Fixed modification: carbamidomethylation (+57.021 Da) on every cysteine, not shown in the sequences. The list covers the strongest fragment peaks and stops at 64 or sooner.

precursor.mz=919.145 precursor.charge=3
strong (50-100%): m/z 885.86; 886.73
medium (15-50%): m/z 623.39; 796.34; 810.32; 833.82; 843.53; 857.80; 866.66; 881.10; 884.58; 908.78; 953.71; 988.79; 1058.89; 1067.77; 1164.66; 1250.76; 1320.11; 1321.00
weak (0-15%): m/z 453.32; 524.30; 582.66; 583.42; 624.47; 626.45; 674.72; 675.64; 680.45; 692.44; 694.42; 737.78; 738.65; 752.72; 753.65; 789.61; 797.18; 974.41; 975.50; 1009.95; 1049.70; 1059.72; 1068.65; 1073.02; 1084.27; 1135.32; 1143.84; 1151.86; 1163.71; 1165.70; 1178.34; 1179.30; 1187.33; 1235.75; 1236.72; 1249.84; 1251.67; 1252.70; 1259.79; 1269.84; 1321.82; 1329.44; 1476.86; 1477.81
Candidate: TPEKLDNTPASPPRSPAEPNDIPIAK - tentative, 45% / IQLIDAVLNLCTYHHPENIQLPPG - speculative, 10%
The fragments do not clearly separate these candidates.
Observed mass: 2754.413 Da
Assigned peaks for the leading candidate: 885.86 y25+++, 810.32 y23+++, 1164.66 y11, 796.34 b15++, 1251.67 y12 or b12, 1165.70 y11 13C, 1269.84 b24++

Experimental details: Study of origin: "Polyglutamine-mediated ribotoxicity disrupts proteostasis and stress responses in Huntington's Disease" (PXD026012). Organisms in this study: Homo sapiens and Mus musculus. Conditions of this sample: method: CID, ion trap MS/MS peak list (MaxQuant). The protease here was trypsin. MS2 resolution: low (0.5 m/z tolerance).